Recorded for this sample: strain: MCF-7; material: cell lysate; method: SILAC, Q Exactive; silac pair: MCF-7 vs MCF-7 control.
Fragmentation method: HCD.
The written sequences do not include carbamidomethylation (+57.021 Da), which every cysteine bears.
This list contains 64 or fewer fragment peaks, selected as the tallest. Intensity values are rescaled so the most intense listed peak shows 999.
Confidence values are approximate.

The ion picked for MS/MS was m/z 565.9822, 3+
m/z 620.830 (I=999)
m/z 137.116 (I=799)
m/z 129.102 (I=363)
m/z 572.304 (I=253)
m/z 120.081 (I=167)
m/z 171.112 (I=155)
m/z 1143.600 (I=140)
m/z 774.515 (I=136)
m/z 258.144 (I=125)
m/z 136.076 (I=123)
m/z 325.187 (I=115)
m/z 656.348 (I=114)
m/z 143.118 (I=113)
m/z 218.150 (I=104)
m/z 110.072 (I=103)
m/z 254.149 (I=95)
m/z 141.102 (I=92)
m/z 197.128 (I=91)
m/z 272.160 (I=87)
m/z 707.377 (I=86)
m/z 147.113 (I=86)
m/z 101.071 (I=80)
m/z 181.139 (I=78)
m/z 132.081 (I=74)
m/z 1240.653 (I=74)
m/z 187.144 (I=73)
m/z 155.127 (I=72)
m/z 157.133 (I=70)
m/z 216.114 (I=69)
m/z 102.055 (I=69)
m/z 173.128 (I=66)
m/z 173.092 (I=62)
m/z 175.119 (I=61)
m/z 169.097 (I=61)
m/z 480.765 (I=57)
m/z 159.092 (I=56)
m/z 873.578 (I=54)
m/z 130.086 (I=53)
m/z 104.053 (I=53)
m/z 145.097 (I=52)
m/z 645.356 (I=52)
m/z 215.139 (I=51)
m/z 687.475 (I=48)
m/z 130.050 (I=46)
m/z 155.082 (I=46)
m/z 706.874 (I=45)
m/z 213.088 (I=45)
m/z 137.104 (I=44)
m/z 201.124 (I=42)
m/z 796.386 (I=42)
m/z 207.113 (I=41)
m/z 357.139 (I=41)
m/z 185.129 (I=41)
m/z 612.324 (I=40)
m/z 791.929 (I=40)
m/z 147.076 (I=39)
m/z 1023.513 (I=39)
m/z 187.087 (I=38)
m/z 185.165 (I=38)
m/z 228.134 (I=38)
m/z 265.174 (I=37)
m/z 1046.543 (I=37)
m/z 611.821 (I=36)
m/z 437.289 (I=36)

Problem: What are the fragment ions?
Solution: y1 +K 147.113, y2 +A 218.150, y6 645.356, y10 1046.543, y11 +P 1143.600, y11++ 572.304, y12 +P 1240.653, y12++ 620.830, y13++ +A 656.348, y14++ +T 706.874, y16++ +GL 791.929, b2 +LG 171.112, y1-H2O 129.102, y1-NH3 130.086, y2-NH3 201.124, y12-H2O++ 611.821, a2 143.118, internal GLT-H2O 254.149, internal GLT 272.160, immonium Q 101.071, immonium E 102.055, y12-H2O++ M+1 612.324

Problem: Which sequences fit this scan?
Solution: LGLTAPPGSKEAEVQAK (confident)

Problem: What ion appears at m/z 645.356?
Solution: Ion y6 is the peak at m/z 645.356: the last 6 residues (AEVQAK), charge 1+.

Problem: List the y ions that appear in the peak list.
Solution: y1, y2, y6, y10, y11, y12, y13, y14 and y16.

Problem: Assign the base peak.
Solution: m/z 620.830 is due to y12++, that is, the last 12 residues (PPGSKEAEVQAK), charge 2+.

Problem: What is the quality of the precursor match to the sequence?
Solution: The m/z should be 565.9807 in theory, so the error is +2.6 ppm.